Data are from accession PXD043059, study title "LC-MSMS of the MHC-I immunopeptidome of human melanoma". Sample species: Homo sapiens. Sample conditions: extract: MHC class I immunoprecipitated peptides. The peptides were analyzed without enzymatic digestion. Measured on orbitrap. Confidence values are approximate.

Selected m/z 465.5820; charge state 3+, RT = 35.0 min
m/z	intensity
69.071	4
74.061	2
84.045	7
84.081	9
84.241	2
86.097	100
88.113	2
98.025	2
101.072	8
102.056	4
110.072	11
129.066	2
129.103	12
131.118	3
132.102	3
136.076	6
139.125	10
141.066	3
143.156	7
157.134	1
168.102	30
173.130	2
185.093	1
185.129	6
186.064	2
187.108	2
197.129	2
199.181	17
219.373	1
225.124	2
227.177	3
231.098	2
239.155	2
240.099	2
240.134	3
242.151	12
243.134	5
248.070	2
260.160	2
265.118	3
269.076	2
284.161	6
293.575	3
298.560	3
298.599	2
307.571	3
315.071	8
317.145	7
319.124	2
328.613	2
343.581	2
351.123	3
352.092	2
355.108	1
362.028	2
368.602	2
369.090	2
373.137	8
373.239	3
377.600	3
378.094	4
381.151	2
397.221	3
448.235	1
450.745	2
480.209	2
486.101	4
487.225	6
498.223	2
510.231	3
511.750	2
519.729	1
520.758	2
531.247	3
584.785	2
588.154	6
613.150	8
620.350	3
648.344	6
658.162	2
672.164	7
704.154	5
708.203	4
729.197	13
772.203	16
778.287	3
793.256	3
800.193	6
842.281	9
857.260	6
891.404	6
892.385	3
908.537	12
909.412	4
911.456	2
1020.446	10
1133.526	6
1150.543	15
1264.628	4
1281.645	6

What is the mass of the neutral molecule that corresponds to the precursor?
M = (m/z − 1.00728) × 3 = 1393.724 Da.

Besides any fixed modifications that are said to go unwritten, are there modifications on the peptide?
Negative.

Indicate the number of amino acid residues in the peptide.
The peptide has 11 residues.

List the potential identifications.
ILQEKEEQHQL
Confidence: 99%

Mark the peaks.
mz,ion
84.045,imm E-H2O
84.081,imm K-NH3
86.097,imm L/I
101.072,imm Q
102.056,imm E
110.072,imm H
132.102,y1
199.181,a2
227.177,b2
242.151,y2-H2O
243.134,y2-NH3
260.160,y2
397.221,y3
511.750,y8-H2O²⁺
520.758,y8²⁺
584.785,y9²⁺
911.456,y7
1150.543,y9-H2O
1264.628,y10-NH3
1281.645,y10